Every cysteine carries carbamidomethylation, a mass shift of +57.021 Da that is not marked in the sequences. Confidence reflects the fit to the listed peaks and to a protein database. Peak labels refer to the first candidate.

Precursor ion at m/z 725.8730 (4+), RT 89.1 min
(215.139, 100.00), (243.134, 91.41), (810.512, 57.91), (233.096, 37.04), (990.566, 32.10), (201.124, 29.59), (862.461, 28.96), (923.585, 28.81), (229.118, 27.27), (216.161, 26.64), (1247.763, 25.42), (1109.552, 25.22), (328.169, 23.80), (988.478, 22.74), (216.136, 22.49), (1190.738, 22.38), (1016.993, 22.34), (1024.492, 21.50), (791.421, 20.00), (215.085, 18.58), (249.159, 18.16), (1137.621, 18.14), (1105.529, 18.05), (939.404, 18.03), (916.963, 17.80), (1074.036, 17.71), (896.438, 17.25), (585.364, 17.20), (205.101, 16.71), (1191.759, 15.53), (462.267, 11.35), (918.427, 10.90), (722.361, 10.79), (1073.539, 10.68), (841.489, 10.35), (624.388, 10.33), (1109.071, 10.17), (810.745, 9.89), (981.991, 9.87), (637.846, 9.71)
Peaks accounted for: 215.139 = a2+; 243.134 = b2+; 462.267 = y4+; 637.846 = y11++; 791.421 = y7+; 810.745 = y23+++; 862.461 = y8+; 916.963 = y16++; 990.566 = y9+; 1016.993 = y18++; 1073.539 = y19++; 1074.036 = y19++ isotope; 1109.071 = y20++; 1137.621 = y10+
Leading candidate: LEVEAAAALAEKADEDHFKASIESLSR
ID confidence: 0.90
Modified residues: none
Molecular formula: C125H202N34O45
Theoretical neutral mass: 2899.4563 Da
Precursor error: +2.3 ppm
Cleavages seen: 12 of 26
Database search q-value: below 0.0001
Species: Streptococcus mutans

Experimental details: The biological material was derived from Streptococcus mutans serotype C. Sample details: material: cytoplasmic membrane; medium: Terleckyj defined medium; genotype: srtA deletion. Digestion protease: trypsin. Run on Q Exactive HF.